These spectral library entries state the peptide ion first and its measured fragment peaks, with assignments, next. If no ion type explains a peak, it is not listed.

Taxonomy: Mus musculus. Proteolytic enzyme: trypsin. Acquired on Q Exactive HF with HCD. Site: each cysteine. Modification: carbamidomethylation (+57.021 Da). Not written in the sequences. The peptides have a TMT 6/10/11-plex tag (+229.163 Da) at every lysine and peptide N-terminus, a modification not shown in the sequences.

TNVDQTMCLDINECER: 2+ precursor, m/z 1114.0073
133.043 | 0.063 C(cam) immonium
158.092 | 0.181 y1-NH3
175.119 | 0.498 y1
230.170 | 1.000 tag ion
244.093 | 0.051 int. DQ
303.223 | 0.168 a1
331.218 | 0.183 b1
389.149 | 0.158 int. CLD
417.266 | 0.082 a2
445.261 | 0.299 b2
447.165 | 0.052 y3-NH3
464.192 | 0.155 y3
516.335 | 0.388 a3
520.190 | 0.058 int. MCLD
544.329 | 0.088 b3
659.356 | 0.443 b4
690.252 | 0.049 y5-NH3
707.276 | 0.094 y5
787.414 | 0.169 b5
820.362 | 0.449 y6
888.460 | 0.088 b6
P(correct): 0.99

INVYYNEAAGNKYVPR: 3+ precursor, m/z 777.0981
136.076 | 0.682 Y immonium
158.093 | 0.040 y1-NH3
175.119 | 0.137 y1
186.124 | 0.152 y3 2+
214.119 | 0.081 int. NV
230.170 | 1.000 tag ion
244.093 | 0.053 int. NE
255.145 | 0.135 y2-NH3
272.172 | 0.195 y2
278.113 | 0.070 int. YN
315.259 | 0.184 a1
343.254 | 0.182 b1
371.240 | 0.058 y3
377.181 | 0.058 int. NVY
407.156 | 0.027 int. YNE
429.302 | 0.044 a2
457.297 | 0.358 b2
528.371 | 0.189 a3
534.304 | 0.047 y4
556.366 | 0.363 b3
600.368 | 0.027 int. AGNK
691.435 | 0.059 a4
692.393 | 0.031 int. GNKY
719.429 | 0.316 b4
882.493 | 0.100 b5
996.535 | 0.067 b6
1062.629 | 0.058 y7
1125.580 | 0.036 b7
1126.580 | 0.043 b7 13C
1133.663 | 0.081 y8
1204.701 | 0.057 y9
1205.704 | 0.062 y9 13C
1333.742 | 0.027 y10
1334.743 | 0.028 y10 13C
1447.787 | 0.050 y11
1448.788 | 0.061 y11 13C
1610.847 | 0.052 y12
1611.852 | 0.072 y12 13C
1773.912 | 0.028 y13
1774.916 | 0.057 y13 13C
P(correct): 0.99